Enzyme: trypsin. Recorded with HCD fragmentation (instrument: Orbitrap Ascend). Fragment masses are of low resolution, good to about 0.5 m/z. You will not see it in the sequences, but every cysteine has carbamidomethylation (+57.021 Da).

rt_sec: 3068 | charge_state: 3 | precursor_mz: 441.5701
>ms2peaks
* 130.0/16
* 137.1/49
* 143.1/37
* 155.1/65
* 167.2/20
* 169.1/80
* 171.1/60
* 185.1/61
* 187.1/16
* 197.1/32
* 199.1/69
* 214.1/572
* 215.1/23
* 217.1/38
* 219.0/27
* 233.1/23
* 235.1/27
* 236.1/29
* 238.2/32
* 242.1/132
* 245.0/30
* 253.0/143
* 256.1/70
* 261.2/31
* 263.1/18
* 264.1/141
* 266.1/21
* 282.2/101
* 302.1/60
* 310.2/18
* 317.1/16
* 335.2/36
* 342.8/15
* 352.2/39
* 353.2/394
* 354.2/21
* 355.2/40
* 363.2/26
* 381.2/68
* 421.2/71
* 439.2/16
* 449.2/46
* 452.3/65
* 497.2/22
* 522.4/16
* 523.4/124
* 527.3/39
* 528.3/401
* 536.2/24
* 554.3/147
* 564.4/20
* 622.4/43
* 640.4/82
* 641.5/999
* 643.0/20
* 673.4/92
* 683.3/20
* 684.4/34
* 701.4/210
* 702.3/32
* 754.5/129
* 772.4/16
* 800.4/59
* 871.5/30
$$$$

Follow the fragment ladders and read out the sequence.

The neutral mass calculated from the precursor m/z 441.5701 and charge 3+ is 1321.688 Da.

y ions, from the C-terminus, starting at water plus a proton (19.018):
y ion 155.1: +136.1 = residues not identified by this step
y ion 256.1: +101.0 = T
y ion 353.2: +97.1 = P
y ion 452.3: +99.1 = V
y ion 523.4: +71.1 = A
y ion 622.4: +99.0 = V
The last y ion falls 700.3 short of MH+, which corresponds to residues not identified by this step

b-ion ladder, read starting at the N-terminus, from a single proton (1.007):
b2 253.0: +252.0 = a gap consistent with D + H
b4 497.2: +244.2 = a gap consistent with D + E, or F + P, or L/I + M, or M(+15.99) + P
b5 554.3: +57.1 = G
b6 701.4: +147.1 = F
b7 800.4: +99.0 = V
b8 871.5: +71.1 = A

Together the steps give [252.0][244.2]GFVAVPT[136.1], with each open stretch written as its mass.

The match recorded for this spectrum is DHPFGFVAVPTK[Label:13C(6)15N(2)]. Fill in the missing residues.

- DH: calculated 252.086, observed 252.0
- PF: calculated 244.121, observed 244.2
- K[Label:13C(6)15N(2)]: calculated 136.109, observed 136.1
Calculated mass 1321.691 Da; observed 1321.688 Da.

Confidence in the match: almost certain, 99%
Labelled peaks: 137.1 [y1-H2O], 155.1 [y1], 235.1 [b2-H2O], 238.2 [y2-H2O], 253.0 [b2], 256.1 [y2], 353.2 [y3], 354.2 [y3 iso1], 452.3 [y4], 497.2 [b4], 523.4 [y5], 554.3 [b5], 622.4 [y6], 683.3 [b6-H2O], 701.4 [b6], 702.3 [b6 iso1], 800.4 [b7], 871.5 [b8]